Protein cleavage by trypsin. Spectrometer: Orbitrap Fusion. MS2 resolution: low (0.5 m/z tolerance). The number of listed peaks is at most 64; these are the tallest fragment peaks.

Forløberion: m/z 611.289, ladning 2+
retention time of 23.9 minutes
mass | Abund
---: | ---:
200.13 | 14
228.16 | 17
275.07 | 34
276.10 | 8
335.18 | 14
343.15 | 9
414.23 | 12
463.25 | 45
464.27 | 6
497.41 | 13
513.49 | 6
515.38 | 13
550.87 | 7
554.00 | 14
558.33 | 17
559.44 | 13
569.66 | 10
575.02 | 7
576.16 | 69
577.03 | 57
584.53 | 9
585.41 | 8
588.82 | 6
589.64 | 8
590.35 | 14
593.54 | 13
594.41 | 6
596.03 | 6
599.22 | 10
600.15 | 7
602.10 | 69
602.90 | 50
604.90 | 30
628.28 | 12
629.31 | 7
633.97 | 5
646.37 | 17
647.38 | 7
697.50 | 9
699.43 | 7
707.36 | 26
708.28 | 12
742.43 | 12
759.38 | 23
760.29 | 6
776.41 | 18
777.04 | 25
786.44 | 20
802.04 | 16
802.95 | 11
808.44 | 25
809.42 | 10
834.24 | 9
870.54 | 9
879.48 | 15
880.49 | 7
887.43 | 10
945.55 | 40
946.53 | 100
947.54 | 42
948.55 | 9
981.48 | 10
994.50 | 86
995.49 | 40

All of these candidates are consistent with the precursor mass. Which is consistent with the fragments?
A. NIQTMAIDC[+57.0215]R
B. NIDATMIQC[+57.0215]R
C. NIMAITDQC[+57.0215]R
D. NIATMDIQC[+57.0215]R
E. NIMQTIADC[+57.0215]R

Best fit: B
The counts of b and y ions that match are 7 for A, 16 for B, 8 for C, 10 for D and 7 for E.

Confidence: high, 99%
Fragment annotation:
y2	335.18
y3	463.25
y4	576.16
y5	707.36
y6	808.44
y7	879.48
y8	994.50
b2	228.16
b3	343.15
b4	414.23
b5	515.38
b6	646.37
b7	759.38
b8	887.43
y4-H2O	558.33
b6-H2O	628.28
b7-NH3	742.43
a2	200.13
prec-H2O++	602.10
y3 isotope	464.27
b6 isotope	647.38
y5 isotope	708.28
b7 isotope	760.29
y6 isotope	809.42
y7 isotope	880.49
y8 isotope	995.49